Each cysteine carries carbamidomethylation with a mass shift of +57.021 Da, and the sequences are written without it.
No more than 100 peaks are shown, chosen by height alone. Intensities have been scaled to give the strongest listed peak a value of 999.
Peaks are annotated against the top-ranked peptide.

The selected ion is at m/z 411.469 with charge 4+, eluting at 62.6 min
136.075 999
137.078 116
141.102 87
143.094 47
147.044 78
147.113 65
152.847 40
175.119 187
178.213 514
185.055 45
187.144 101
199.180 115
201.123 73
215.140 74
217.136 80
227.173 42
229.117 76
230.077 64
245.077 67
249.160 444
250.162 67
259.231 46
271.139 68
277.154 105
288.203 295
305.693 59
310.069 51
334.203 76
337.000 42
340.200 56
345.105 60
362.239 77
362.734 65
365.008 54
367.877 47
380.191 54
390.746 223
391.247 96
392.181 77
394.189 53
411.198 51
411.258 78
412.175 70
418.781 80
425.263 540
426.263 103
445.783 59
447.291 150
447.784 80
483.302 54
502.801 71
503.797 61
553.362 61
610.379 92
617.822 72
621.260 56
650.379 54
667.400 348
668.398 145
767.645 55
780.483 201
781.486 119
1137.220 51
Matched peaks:
136.08 immonium Y
137.08 immonium Y isotope
175.12 y1
199.18 internal LL-CO
201.12 internal LD-CO
227.17 internal LL
229.12 internal LD
230.08 internal DN
245.08 internal DE
249.16 a2
250.16 a2 isotope
277.15 b2
288.20 y2
334.20 y4++
345.11 internal DND
390.75 y5++
391.25 y5++ isotope
392.18 b3
425.26 y3
426.26 y3 isotope
447.29 y6++
502.80 y7-H2O++
650.38 y4-NH3
667.40 y4
668.40 y4 isotope
780.48 y5
781.49 y5 isotope
Hits: {"YLDNDELLK[+114.0429]HLR": "99%"}
Calculated mass: 1641.8475 Da | Intensity explained: 64% | Bonds covered: 8 of 11 | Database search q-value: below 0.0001 | Protein's organism: Homo sapiens | Residues the ladder does not order: Y1-L2, N4-E6

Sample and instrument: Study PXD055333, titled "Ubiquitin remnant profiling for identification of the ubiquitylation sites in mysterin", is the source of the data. This one is from Homo sapiens. The sample: strain: HEK293T; material: cells; genotype: mysterin RING finger mutant (H4014N) overexpression; extract: K-ε-GG ubiquitin remnant peptide enrichment. Digestion enzyme: trypsin. The mass spectrometer used was Orbitrap Fusion Lumos, with HCD as the fragmentation method.